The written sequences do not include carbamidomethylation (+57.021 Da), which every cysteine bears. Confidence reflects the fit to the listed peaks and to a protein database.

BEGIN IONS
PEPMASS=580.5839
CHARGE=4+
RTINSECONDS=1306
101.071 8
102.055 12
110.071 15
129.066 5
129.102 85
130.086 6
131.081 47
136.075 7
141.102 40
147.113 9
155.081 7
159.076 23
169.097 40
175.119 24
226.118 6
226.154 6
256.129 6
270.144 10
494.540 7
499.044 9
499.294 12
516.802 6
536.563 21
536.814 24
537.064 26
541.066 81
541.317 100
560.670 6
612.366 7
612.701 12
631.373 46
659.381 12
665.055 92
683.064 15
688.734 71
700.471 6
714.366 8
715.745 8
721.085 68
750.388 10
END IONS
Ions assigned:
y1: 175.119
y9^2: 516.802
y16^3: 612.366
y17^3: 631.373
y18^3: 665.055
y19^3: 688.734
y20^3: 721.085
y20^4: 541.066
b2: 159.076
b3: 256.129
a2: 131.081
internal-AP-CO: 141.102
internal-PG: 155.081
internal-AP: 169.097
internal-KP: 226.154
internal-PAT: 270.144
Imm-H: 110.071
Imm-Y: 136.075
y20^4 iso1: 541.317
y16^3 iso1: 612.701
Rank 1: SAPATGGVKKPHRYRPGTVALR
Certainty: probable, 90%
Modified residues: none; Formula: C102H171N35O27; Precursor mass error: -0.8 ppm; Observed mass: 2318.306 Da; Stretches of unproven order: S1-A2, G7-R13, Y14-L21

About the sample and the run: The biological source of the sample is Homo sapiens. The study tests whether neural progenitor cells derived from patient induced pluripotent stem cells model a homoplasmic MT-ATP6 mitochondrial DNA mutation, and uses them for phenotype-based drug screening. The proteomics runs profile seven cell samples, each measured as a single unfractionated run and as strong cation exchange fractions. Proteins were cut into peptides with trypsin. Fragmentation type: HCD.